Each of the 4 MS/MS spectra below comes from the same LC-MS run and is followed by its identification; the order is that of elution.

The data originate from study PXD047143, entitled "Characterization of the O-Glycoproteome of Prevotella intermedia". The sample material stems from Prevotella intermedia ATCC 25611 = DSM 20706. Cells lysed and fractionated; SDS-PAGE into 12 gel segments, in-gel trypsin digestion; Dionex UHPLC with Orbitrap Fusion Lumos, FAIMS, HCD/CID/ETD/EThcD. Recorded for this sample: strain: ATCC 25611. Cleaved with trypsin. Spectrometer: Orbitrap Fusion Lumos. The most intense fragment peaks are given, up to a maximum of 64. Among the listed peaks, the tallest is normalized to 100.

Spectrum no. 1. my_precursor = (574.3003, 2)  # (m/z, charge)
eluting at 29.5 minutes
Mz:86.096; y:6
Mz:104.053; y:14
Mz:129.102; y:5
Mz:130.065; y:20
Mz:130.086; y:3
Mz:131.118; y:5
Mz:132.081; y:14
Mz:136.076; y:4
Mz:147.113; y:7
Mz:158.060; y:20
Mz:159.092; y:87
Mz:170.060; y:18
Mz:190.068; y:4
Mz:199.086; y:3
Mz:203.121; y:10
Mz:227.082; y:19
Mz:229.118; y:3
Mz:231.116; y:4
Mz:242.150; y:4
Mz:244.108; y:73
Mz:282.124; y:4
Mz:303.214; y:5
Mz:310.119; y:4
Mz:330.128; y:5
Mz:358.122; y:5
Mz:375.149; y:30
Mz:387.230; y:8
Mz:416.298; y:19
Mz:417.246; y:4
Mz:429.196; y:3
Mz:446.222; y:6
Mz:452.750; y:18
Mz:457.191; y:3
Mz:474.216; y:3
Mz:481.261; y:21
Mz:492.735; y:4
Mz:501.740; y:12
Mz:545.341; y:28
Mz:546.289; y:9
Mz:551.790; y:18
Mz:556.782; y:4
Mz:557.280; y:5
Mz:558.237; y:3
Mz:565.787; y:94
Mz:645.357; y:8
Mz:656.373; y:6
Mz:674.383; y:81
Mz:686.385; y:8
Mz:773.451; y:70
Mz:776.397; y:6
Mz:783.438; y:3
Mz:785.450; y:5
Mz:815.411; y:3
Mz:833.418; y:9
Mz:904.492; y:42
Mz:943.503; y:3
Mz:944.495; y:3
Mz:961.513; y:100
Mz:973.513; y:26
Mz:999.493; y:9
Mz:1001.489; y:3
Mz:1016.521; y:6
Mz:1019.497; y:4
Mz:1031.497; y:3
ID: WGMVEELRK - 99%
Precursor error: +0.4 ppm; Matched intensity: 73%; Bonds covered: 8 of 8; Observed mass: 1146.586 Da
Peak assignments:
Mz:86.096; y:6; id:imm. L/I
Mz:104.053; y:14; id:imm. M
Mz:129.102; y:5; id:y1-H2O+
Mz:130.065; y:20; id:unknown
Mz:130.086; y:3; id:y1-NH3+
Mz:131.118; y:5; id:unknown
Mz:132.081; y:14; id:unknown
Mz:136.076; y:4; id:unknown
Mz:147.113; y:7; id:y1+
Mz:158.060; y:20; id:unknown
Mz:159.092; y:87; id:imm. W
Mz:170.060; y:18; id:unknown
Mz:190.068; y:4; id:unknown
Mz:199.086; y:3; id:unknown
Mz:203.121; y:10; id:int. MV-CO
Mz:227.082; y:19; id:unknown
Mz:229.118; y:3; id:int. VE
Mz:231.116; y:4; id:int. MV
Mz:242.150; y:4; id:unknown
Mz:244.108; y:73; id:b2+
Mz:282.124; y:4; id:unknown
Mz:303.214; y:5; id:y2+
Mz:310.119; y:4; id:unknown
Mz:330.128; y:5; id:unknown
Mz:358.122; y:5; id:unknown
Mz:375.149; y:30; id:b3+
Mz:387.230; y:8; id:y6++
Mz:416.298; y:19; id:y3+
Mz:417.246; y:4; id:unknown
Mz:429.196; y:3; id:unknown
Mz:446.222; y:6; id:a4+
Mz:452.750; y:18; id:y7++
Mz:457.191; y:3; id:unknown
Mz:474.216; y:3; id:b4+
Mz:481.261; y:21; id:y8++
Mz:492.735; y:4; id:b8-NH3++
Mz:501.740; y:12; id:unknown
Mz:545.341; y:28; id:y4+
Mz:546.289; y:9; id:unknown
Mz:551.790; y:18; id:unknown
Mz:556.782; y:4; id:unknown
Mz:557.280; y:5; id:unknown
Mz:558.237; y:3; id:unknown
Mz:565.787; y:94; id:prec-NH3++
Mz:645.357; y:8; id:unknown
Mz:656.373; y:6; id:y5-H2O+
Mz:674.383; y:81; id:y5+
Mz:686.385; y:8; id:unknown
Mz:773.451; y:70; id:y6+
Mz:776.397; y:6; id:unknown
Mz:783.438; y:3; id:unknown
Mz:785.450; y:5; id:unknown
Mz:815.411; y:3; id:unknown
Mz:833.418; y:9; id:unknown
Mz:904.492; y:42; id:y7+
Mz:943.503; y:3; id:y8-H2O+
Mz:944.495; y:3; id:y8-NH3+
Mz:961.513; y:100; id:y8+
Mz:973.513; y:26; id:unknown
Mz:999.493; y:9; id:unknown
Mz:1001.489; y:3; id:b8+
Mz:1016.521; y:6; id:unknown
Mz:1019.497; y:4; id:unknown
Mz:1031.497; y:3; id:unknown

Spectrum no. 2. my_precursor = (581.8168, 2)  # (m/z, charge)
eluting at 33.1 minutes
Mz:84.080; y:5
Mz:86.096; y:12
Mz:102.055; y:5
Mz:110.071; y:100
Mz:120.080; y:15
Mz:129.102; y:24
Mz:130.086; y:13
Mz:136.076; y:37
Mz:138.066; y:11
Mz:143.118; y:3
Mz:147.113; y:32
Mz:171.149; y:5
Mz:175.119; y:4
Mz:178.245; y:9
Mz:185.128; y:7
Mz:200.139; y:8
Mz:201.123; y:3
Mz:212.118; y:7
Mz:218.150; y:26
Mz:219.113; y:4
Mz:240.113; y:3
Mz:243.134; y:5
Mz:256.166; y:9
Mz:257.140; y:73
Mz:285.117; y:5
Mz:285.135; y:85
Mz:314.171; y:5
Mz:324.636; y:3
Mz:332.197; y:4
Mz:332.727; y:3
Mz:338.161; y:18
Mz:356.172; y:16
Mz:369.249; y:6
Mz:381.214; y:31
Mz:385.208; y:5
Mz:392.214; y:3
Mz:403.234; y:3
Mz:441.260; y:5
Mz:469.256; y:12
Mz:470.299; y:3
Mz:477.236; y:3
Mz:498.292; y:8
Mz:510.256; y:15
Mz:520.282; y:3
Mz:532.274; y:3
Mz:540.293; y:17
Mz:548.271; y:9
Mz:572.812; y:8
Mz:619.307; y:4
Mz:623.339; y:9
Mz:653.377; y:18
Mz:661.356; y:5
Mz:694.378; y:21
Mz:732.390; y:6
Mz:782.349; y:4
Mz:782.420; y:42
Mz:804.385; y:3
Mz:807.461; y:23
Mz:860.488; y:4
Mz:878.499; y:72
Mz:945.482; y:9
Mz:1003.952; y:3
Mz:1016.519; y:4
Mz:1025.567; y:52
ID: HFAIALEYAK - 99%
Precursor error: +0.7 ppm; Matched intensity: 88%; Bonds covered: 9 of 9; Observed mass: 1161.619 Da
Peak assignments:
Mz:84.080; y:5; id:imm. K-NH3
Mz:86.096; y:12; id:imm. L/I
Mz:102.055; y:5; id:imm. E
Mz:110.071; y:100; id:imm. H
Mz:120.080; y:15; id:imm. F
Mz:129.102; y:24; id:y1-H2O+
Mz:130.086; y:13; id:y1-NH3+
Mz:136.076; y:37; id:imm. Y
Mz:138.066; y:11; id:unknown
Mz:143.118; y:3; id:unknown
Mz:147.113; y:32; id:y1+
Mz:171.149; y:5; id:unknown
Mz:175.119; y:4; id:unknown
Mz:178.245; y:9; id:unknown
Mz:185.128; y:7; id:int. AI
Mz:200.139; y:8; id:y2-H2O+
Mz:201.123; y:3; id:y2-NH3+
Mz:212.118; y:7; id:unknown
Mz:218.150; y:26; id:y2+
Mz:219.113; y:4; id:int. FA
Mz:240.113; y:3; id:unknown
Mz:243.134; y:5; id:int. LE
Mz:256.166; y:9; id:int. AIA
Mz:257.140; y:73; id:a2+
Mz:285.117; y:5; id:unknown
Mz:285.135; y:85; id:b2+
Mz:314.171; y:5; id:int. ALE
Mz:324.636; y:3; id:unknown
Mz:332.197; y:4; id:int. FAI
Mz:332.727; y:3; id:unknown
Mz:338.161; y:18; id:b3-H2O+
Mz:356.172; y:16; id:b3+
Mz:369.249; y:6; id:int. AIAL
Mz:381.214; y:31; id:y3+
Mz:385.208; y:5; id:unknown
Mz:392.214; y:3; id:unknown
Mz:403.234; y:3; id:int. FAIA
Mz:441.260; y:5; id:a4+
Mz:469.256; y:12; id:b4+
Mz:470.299; y:3; id:unknown
Mz:477.236; y:3; id:int. ALEY
Mz:498.292; y:8; id:unknown
Mz:510.256; y:15; id:y4+
Mz:520.282; y:3; id:unknown
Mz:532.274; y:3; id:unknown
Mz:540.293; y:17; id:b5+
Mz:548.271; y:9; id:unknown
Mz:572.812; y:8; id:prec-H2O++
Mz:619.307; y:4; id:unknown
Mz:623.339; y:9; id:y5+
Mz:653.377; y:18; id:b6+
Mz:661.356; y:5; id:unknown
Mz:694.378; y:21; id:y6+
Mz:732.390; y:6; id:unknown
Mz:782.349; y:4; id:unknown
Mz:782.420; y:42; id:b7+
Mz:804.385; y:3; id:unknown
Mz:807.461; y:23; id:y7+
Mz:860.488; y:4; id:y8-H2O+
Mz:878.499; y:72; id:y8+
Mz:945.482; y:9; id:b8+
Mz:1003.952; y:3; id:unknown
Mz:1016.519; y:4; id:b9+
Mz:1025.567; y:52; id:y9+

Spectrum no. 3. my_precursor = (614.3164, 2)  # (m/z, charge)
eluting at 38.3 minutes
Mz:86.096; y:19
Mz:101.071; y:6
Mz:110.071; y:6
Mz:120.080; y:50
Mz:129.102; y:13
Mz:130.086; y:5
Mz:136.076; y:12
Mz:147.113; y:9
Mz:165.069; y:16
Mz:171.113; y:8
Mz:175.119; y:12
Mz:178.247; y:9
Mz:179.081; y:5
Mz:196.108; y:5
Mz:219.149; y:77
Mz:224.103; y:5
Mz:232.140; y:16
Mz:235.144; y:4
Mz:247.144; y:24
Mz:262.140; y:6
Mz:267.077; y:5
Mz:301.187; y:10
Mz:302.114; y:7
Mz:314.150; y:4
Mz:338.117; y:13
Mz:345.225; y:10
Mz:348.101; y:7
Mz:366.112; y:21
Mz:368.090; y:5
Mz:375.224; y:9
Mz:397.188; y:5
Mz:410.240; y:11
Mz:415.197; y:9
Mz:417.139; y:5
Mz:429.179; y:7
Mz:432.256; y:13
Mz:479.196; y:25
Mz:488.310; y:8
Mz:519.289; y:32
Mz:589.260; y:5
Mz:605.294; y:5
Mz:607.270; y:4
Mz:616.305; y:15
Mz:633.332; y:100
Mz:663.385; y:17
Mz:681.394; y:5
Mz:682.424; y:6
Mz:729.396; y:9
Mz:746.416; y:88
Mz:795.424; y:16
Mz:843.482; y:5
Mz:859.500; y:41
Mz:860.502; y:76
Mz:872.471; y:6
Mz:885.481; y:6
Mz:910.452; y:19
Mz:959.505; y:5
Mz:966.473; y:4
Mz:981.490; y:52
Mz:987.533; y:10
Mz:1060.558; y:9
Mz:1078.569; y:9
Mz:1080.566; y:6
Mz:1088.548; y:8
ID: FVADGSYLLDK - 99%
Precursor error: -0.0 ppm; Matched intensity: 32%; Bonds covered: 8 of 10; Observed mass: 1226.618 Da
Peak assignments:
Mz:86.096; y:19; id:imm. L/I
Mz:101.071; y:6; id:unknown
Mz:110.071; y:6; id:unknown
Mz:120.080; y:50; id:imm. F
Mz:129.102; y:13; id:y1-H2O+
Mz:130.086; y:5; id:y1-NH3+
Mz:136.076; y:12; id:imm. Y
Mz:147.113; y:9; id:y1+
Mz:165.069; y:16; id:unknown
Mz:171.113; y:8; id:unknown
Mz:175.119; y:12; id:unknown
Mz:178.247; y:9; id:unknown
Mz:179.081; y:5; id:unknown
Mz:196.108; y:5; id:unknown
Mz:219.149; y:77; id:a2+
Mz:224.103; y:5; id:unknown
Mz:232.140; y:16; id:unknown
Mz:235.144; y:4; id:unknown
Mz:247.144; y:24; id:b2+
Mz:262.140; y:6; id:y2+
Mz:267.077; y:5; id:unknown
Mz:301.187; y:10; id:unknown
Mz:302.114; y:7; id:unknown
Mz:314.150; y:4; id:unknown
Mz:338.117; y:13; id:unknown
Mz:345.225; y:10; id:unknown
Mz:348.101; y:7; id:unknown
Mz:366.112; y:21; id:unknown
Mz:368.090; y:5; id:unknown
Mz:375.224; y:9; id:y3+
Mz:397.188; y:5; id:unknown
Mz:410.240; y:11; id:unknown
Mz:415.197; y:9; id:b4-H2O+
Mz:417.139; y:5; id:unknown
Mz:429.179; y:7; id:unknown
Mz:432.256; y:13; id:unknown
Mz:479.196; y:25; id:unknown
Mz:488.310; y:8; id:y4+
Mz:519.289; y:32; id:unknown
Mz:589.260; y:5; id:unknown
Mz:605.294; y:5; id:unknown
Mz:607.270; y:4; id:unknown
Mz:616.305; y:15; id:unknown
Mz:633.332; y:100; id:unknown
Mz:663.385; y:17; id:unknown
Mz:681.394; y:5; id:unknown
Mz:682.424; y:6; id:unknown
Mz:729.396; y:9; id:unknown
Mz:746.416; y:88; id:unknown
Mz:795.424; y:16; id:y7+
Mz:843.482; y:5; id:unknown
Mz:859.500; y:41; id:unknown
Mz:860.502; y:76; id:unknown
Mz:872.471; y:6; id:unknown
Mz:885.481; y:6; id:unknown
Mz:910.452; y:19; id:y8+
Mz:959.505; y:5; id:unknown
Mz:966.473; y:4; id:unknown
Mz:981.490; y:52; id:y9+
Mz:987.533; y:10; id:unknown
Mz:1060.558; y:9; id:unknown
Mz:1078.569; y:9; id:unknown
Mz:1080.566; y:6; id:y10+
Mz:1088.548; y:8; id:unknown

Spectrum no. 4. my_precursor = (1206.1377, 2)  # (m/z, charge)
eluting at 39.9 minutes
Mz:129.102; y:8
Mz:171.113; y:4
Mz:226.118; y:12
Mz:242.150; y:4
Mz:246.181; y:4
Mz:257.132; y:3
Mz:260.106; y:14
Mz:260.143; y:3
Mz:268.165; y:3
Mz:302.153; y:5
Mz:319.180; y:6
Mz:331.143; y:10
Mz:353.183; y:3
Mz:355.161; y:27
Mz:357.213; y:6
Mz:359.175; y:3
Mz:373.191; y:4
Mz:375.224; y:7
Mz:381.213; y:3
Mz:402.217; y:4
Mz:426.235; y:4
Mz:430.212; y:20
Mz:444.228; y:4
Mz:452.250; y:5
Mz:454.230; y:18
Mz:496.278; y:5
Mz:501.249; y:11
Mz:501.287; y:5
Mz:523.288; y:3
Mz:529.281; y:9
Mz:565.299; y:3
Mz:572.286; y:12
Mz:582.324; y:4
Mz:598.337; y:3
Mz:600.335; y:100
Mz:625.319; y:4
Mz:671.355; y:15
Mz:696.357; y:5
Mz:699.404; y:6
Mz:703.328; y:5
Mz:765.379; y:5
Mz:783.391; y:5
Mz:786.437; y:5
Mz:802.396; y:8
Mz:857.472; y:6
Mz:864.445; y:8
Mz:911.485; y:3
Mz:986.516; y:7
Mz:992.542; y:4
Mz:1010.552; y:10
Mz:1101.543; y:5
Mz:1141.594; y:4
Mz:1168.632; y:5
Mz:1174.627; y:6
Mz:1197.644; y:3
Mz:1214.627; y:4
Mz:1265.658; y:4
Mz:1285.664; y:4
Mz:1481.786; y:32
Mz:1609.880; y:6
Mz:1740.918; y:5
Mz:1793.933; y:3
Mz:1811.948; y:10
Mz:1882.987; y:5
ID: VAMQVAAMKPVALDEASVPQEVK - 99%
Precursor error: +0.3 ppm; Matched intensity: 77%; Bonds covered: 17 of 22; Observed mass: 2410.261 Da
Peak assignments:
Mz:129.102; y:8; id:y1-H2O+
Mz:171.113; y:4; id:b2+
Mz:226.118; y:12; id:int. PQ
Mz:242.150; y:4; id:int. VAA
Mz:246.181; y:4; id:y2+
Mz:257.132; y:3; id:unknown
Mz:260.106; y:14; id:int. MQ
Mz:260.143; y:3; id:int. MK
Mz:268.165; y:3; id:int. PVA
Mz:302.153; y:5; id:b3+
Mz:319.180; y:6; id:unknown
Mz:331.143; y:10; id:int. AMQ
Mz:353.183; y:3; id:unknown
Mz:355.161; y:27; id:int. PQE
Mz:357.213; y:6; id:y3-H2O+
Mz:359.175; y:3; id:int. MQV
Mz:373.191; y:4; id:int. VAAM
Mz:375.224; y:7; id:y3+
Mz:381.213; y:3; id:unknown
Mz:402.217; y:4; id:a4+
Mz:426.235; y:4; id:unknown
Mz:430.212; y:20; id:b4+
Mz:444.228; y:4; id:unknown
Mz:452.250; y:5; id:unknown
Mz:454.230; y:18; id:int. VPQE
Mz:496.278; y:5; id:int. PVALD
Mz:501.249; y:11; id:unknown
Mz:501.287; y:5; id:a5+
Mz:523.288; y:3; id:unknown
Mz:529.281; y:9; id:b5+
Mz:565.299; y:3; id:unknown
Mz:572.286; y:12; id:unknown
Mz:582.324; y:4; id:y5-H2O+
Mz:598.337; y:3; id:unknown
Mz:600.335; y:100; id:y5+
Mz:625.319; y:4; id:int. PVALDE
Mz:671.355; y:15; id:b7+
Mz:696.357; y:5; id:unknown
Mz:699.404; y:6; id:y6+
Mz:703.328; y:5; id:unknown
Mz:765.379; y:5; id:unknown
Mz:783.391; y:5; id:unknown
Mz:786.437; y:5; id:y7+
Mz:802.396; y:8; id:b8+
Mz:857.472; y:6; id:y8+
Mz:864.445; y:8; id:unknown
Mz:911.485; y:3; id:unknown
Mz:986.516; y:7; id:y9+
Mz:992.542; y:4; id:unknown
Mz:1010.552; y:10; id:unknown
Mz:1101.543; y:5; id:y10+
Mz:1141.594; y:4; id:unknown
Mz:1168.632; y:5; id:unknown
Mz:1174.627; y:6; id:unknown
Mz:1197.644; y:3; id:b12+
Mz:1214.627; y:4; id:y11+
Mz:1265.658; y:4; id:unknown
Mz:1285.664; y:4; id:y12+
Mz:1481.786; y:32; id:y14+
Mz:1609.880; y:6; id:y15+
Mz:1740.918; y:5; id:y16+
Mz:1793.933; y:3; id:b18-H2O+
Mz:1811.948; y:10; id:b18+
Mz:1882.987; y:5; id:y18+